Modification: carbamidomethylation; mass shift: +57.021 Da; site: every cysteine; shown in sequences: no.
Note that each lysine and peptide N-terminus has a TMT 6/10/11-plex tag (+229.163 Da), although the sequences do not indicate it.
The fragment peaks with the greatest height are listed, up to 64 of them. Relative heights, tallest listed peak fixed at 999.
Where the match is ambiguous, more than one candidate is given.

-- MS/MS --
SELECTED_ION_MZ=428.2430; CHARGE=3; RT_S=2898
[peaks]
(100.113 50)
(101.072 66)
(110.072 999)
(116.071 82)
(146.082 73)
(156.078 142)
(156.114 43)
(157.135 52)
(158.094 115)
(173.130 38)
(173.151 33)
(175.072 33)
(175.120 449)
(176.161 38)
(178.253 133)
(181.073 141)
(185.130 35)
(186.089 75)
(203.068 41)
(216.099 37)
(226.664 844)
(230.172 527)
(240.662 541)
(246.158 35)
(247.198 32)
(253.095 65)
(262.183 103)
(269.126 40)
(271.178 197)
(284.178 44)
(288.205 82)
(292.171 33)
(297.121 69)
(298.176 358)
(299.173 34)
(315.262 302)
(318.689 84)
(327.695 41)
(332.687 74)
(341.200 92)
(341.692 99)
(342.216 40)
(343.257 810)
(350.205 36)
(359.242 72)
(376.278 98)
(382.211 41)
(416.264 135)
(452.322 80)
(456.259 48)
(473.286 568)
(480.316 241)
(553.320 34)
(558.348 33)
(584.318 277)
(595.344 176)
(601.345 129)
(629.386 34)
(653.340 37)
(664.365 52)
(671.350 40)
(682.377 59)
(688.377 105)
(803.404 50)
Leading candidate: LHDSQGGAIR (high)
PTMs: only the fixed ones; Formula: C51[13C]4H92N17[15N]O17; Error: +6.2 ppm; Matched intensity: 74%; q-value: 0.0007; Protein's organism: Desulfitobacterium hafniense; Residues the ladder does not order: none
Ion assignments: 110.07: H immonium; 343.26: b1; 473.29: y5; 240.66: b2 2+; 230.17: cleaved tag; 175.12: y1; 298.18: b3 2+; 315.26: a1; 584.32: y6-NH3; 480.32: b2; 271.18: y2-NH3; 595.34: b3; 416.26: y4; 601.35: y6; 158.09: y1-NH3; 688.38: y7; 341.69: b4 2+; 288.21: y2; 452.32: a2; 186.09: internal-QG; 332.69: b4-H2O 2+; 359.24: y3; 101.07: Q immonium; 253.10: internal-HD; 682.38: b4; 157.14: internal-AI-CO; 664.37: b4-H2O; 803.40: y8; 456.26: y5-NH3; 203.07: internal-DS; 342.22: y3-NH3; 671.35: y7-NH3; 216.10: internal-SQ; 185.13: internal-AI; 299.17: internal-GGAI; 175.07: internal-DS-CO

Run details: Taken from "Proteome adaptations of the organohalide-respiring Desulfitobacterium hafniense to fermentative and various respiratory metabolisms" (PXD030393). Taxonomy: Desulfitobacterium hafniense DCB-2. The sample: strain: DCB-2; material: cells; extract: OFF-Gel peptide fraction; fraction: 10. Proteins were cut into peptides with trypsin. Acquired on Orbitrap Fusion Lumos with HCD.